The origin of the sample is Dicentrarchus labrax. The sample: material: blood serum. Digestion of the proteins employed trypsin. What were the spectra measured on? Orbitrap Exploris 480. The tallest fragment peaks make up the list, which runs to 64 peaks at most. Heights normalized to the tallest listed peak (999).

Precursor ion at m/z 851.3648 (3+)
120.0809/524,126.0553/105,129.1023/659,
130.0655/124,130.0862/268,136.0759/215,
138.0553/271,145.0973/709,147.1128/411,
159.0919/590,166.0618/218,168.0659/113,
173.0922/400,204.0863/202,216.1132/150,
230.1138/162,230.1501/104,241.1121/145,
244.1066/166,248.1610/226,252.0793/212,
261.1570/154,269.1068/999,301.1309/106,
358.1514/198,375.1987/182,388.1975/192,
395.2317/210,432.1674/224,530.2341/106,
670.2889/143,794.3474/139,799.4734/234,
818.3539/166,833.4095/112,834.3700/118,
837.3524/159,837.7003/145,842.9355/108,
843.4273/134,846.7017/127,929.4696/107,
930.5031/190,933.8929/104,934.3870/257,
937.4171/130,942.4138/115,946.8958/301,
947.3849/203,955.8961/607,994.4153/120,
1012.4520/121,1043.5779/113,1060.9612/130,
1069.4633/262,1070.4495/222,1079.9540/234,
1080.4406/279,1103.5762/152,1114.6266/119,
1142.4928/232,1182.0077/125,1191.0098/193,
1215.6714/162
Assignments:
y1: 147.1128
y2: 261.1570
y3: 375.1987
y17(2+): 1060.9612
y18(2+): 1142.4928
b2: 269.1068
b3: 432.1674
y1-18: 129.1023
y1-17: 130.0862
b17-18(2+): 1080.4406
a2: 241.1121
imm. F: 120.0809
imm. Y: 136.0759
Best match: MHYEDNPTDHDHMFFFLNNK, probable, 90%
Modifications: none; Matched intensity: 31%; Bond coverage: 5 of 19; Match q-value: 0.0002; Residues the ladder does not order: M1-H2, E4-L17